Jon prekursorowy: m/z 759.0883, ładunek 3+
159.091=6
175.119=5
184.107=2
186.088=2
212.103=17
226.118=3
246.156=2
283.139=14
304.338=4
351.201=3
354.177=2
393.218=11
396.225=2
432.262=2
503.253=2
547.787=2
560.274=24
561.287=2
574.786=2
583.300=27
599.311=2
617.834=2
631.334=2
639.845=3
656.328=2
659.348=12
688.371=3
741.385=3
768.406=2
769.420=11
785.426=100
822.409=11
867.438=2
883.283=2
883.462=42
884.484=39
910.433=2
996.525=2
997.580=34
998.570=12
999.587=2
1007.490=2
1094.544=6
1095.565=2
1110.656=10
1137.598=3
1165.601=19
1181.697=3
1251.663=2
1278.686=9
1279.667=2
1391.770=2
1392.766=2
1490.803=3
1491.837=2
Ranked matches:
1. ARIDEGIQPNAILVPQQGVTR (90%)
Mods: none
Error: -0.6 ppm
Bond coverage: 9 of 20
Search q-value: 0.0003
Observed mass: 2274.243 Da
Stretches of unproven order: A1-Q8, P9-N10, G18-T20
Peak identities:
175.119: y(1)
184.107: internal-PN-CO
186.088: internal-NA
212.103: internal-PN
226.118: internal-QP
283.139: internal-PNA
354.177: internal-PQQ
393.218: y(7)++
396.225: internal-GIQP
432.262: y(4)
547.787: b(10)++
574.786: b(11)-NH3++
583.300: b(11)++
631.334: b(12)-NH3++
639.845: b(12)++
688.371: y(6)
768.406: y(7)-NH3
785.426: y(7)
883.462: b(8)
884.484: y(8)
997.580: y(9)
1094.544: b(10)
1110.656: y(10)
1137.598: a(11)
1165.601: b(11)
1181.697: y(11)
1278.686: b(12)
1391.770: b(13)
1392.766: b(13) isotope
1490.803: b(14)

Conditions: The digesting enzyme was trypsin. Run on Q Exactive HF, fragmented with HCD.